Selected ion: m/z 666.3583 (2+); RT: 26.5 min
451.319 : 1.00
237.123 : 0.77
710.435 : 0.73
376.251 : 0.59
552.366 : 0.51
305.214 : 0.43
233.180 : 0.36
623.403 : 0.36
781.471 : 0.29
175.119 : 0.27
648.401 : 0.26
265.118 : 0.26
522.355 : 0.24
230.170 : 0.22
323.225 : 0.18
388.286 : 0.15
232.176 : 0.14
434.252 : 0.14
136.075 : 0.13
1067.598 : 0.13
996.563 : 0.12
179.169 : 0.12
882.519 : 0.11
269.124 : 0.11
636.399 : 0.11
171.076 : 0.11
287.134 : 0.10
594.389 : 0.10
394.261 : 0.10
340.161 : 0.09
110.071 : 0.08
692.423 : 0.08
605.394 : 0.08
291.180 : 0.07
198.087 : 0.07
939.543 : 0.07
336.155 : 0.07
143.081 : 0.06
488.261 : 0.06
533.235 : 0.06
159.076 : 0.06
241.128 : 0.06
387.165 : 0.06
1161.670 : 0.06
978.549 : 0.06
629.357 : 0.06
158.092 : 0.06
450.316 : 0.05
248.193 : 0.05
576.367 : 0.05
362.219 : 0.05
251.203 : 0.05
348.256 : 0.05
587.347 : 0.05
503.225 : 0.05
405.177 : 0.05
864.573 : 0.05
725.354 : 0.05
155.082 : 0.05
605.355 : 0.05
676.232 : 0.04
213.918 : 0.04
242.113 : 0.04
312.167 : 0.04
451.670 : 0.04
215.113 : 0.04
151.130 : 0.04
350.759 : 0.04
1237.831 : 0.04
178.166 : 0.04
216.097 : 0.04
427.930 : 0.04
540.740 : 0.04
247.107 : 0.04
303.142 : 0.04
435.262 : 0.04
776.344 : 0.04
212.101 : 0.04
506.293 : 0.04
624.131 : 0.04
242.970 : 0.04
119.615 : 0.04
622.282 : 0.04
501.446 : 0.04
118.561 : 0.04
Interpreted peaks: 451.32 -> y1; 552.37 -> y2; 623.40 -> y3; 710.44 -> y4; 781.47 -> y5; 882.52 -> y6; 939.54 -> y7; 996.56 -> y8; 1067.60 -> y9; 265.12 -> b2; 336.16 -> b3; 622.28 -> b7; 605.39 -> y3-H2O; 692.42 -> y4-H2O; 978.55 -> y8-H2O; 247.11 -> b2-H2O; 533.24 -> b6-H2O; 237.12 -> a2; 159.08 -> internal GT; 198.09 -> internal GGT-H2O; 216.10 -> internal GGT; 287.13 -> internal AGGT; 136.08 -> Imm-Y; 305.21 -> tag ion
First choice: TYAGGTASATK[+304.2071], 99%
Modified residues: a TMTpro tag on K11
Formula: C51[13C]7H95N13[15N]2O20
Monoisotopic mass: 1330.7053 Da
Precursor error: -2.5 ppm
Share of listed intensity explained: 51%
Bond coverage: 9 of 10
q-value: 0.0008
Protein: Isoform 5 of Calpastatin (CAST, P20810-5)
Measured neutral mass: 1330.702 Da
Order taken from the database: T1-Y2

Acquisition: Material from Homo sapiens was analysed. The protein sample was treated with trypsin for digestion. Acquisition details: instrument Orbitrap Exploris 480, fragmentation HCD.